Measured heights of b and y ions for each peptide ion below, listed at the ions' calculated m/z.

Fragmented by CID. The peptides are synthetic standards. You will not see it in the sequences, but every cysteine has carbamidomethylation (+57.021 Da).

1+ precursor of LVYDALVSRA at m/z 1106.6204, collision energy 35
333.188  0.9 "y3";
376.223  0.3 "b3";
432.257  1.0 "y4";
491.250  1.2 "b4";
545.341  15.2 "y5";
562.287  6.0 "b5";
616.378  100.0 "y6";
675.371  7.8 "b6";
731.405  3.7 "y7";
774.440  3.9 "b7";
861.472  0.9 "b8";
894.468  1.5 "y8";
993.536  1.0 "y9";
1017.573  20.5 "b9"

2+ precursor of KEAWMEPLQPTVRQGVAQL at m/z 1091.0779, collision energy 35
329.182  0.3 "b3";
331.198  0.2 "y3";
430.266  1.4 "y4";
486.285  0.8 "y9(2+)";
487.287  3.7 "y5";
515.261  4.7 "b4";
557.273  2.8 "b9(2+)";
615.346  1.3 "y6";
646.302  5.7 "b5";
655.383  0.8 "y12(2+)";
656.324  2.7 "b11(2+)";
705.858  1.2 "b12(2+)";
768.431  0.4 "y14(2+)";
771.447  15.4 "y7";
775.344  32.9 "b6";
847.938  5.7 "b14(2+)";
870.516  8.5 "y8";
872.397  8.7 "b7";
876.448  5.0 "b15(2+)";
925.983  7.8 "b16(2+)";
961.501  12.5 "b17(2+)";
962.509  5.7 "y17(2+)";
971.563  6.6 "y9";
985.481  18.9 "b8";
1025.531  50.3 "b18(2+)";
1068.616  100.0 "y10";
1113.540  23.9 "b9";
1196.675  13.1 "y11";
1210.593  3.1 "b10";
1309.759  2.9 "y12";
1311.640  2.8 "b11";
1406.811  90.4 "y13";
1410.709  6.7 "b12";
1535.854  20.5 "y14";
1566.810  4.1 "b13";
1666.895  6.5 "y15";
1694.868  2.2 "b14";
1751.890  0.4 "b15";
1850.958  1.5 "b16";
1852.974  2.3 "y16";
1921.995  0.4 "b17";
1924.011  1.7 "y17"

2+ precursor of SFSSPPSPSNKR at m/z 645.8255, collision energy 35
235.108  8.2 "b2";
303.214  1.7 "y2";
322.140  1.5 "b3";
344.690  1.5 "y6(2+)";
393.217  3.0 "y7(2+)";
409.172  1.2 "b4";
417.257  0.6 "y3";
441.743  100.0 "y8(2+)";
485.259  17.0 "y9(2+)";
504.289  1.6 "y4";
506.225  1.2 "b5";
528.775  22.6 "y10(2+)";
558.770  0.1 "b11(2+)";
601.342  13.7 "y5";
602.309  5.7 "y11(2+)";
603.277  0.6 "b6";
688.374  4.4 "y6";
690.309  3.1 "b7";
785.426  26.5 "y7";
787.362  0.5 "b8";
874.394  0.1 "b9";
882.479  56.5 "y8";
969.511  4.5 "y9";
988.437  0.6 "b10";
1056.543  6.0 "y10";
1116.532  1.1 "b11"

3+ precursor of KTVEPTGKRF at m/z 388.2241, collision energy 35
166.086  0.2 "y1";
225.645  0.1 "y3(2+)";
230.150  0.9 "b2";
254.156  2.1 "y4(2+)";
278.160  0.1 "b5(2+)";
304.679  0.7 "y5(2+)";
322.187  1.1 "y2";
328.684  0.8 "b6(2+)";
329.218  0.8 "b3";
353.206  43.7 "y6(2+)";
357.195  0.4 "b7(2+)";
417.727  4.4 "y7(2+)";
450.282  0.6 "y3";
458.261  9.1 "b4";
467.261  13.4 "y8(2+)";
499.293  0.4 "b9(2+)";
507.304  5.4 "y4";
517.785  100.0 "y9(2+)";
555.314  0.2 "b5";
608.352  1.4 "y5";
656.361  0.1 "b6";
705.404  5.7 "y6";
713.383  0.1 "b7";
834.447  1.4 "y7";
841.478  0.1 "b8";
933.515  0.1 "y8"

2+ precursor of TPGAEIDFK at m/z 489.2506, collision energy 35
147.113  1.3 "y1";
199.108  6.2 "b2";
256.129  1.7 "b3";
294.181  76.1 "y2";
327.166  3.6 "b4";
361.690  0.1 "y6(2+)";
390.200  0.5 "y7(2+)";
409.208  2.6 "y3";
438.727  64.1 "y8(2+)";
456.209  3.7 "b5";
522.292  5.2 "y4";
569.293  2.3 "b6";
651.335  9.6 "y5";
684.320  100.0 "b7";
722.372  3.5 "y6";
779.393  32.5 "y7";
831.388  2.2 "b8";
876.446  2.2 "y8"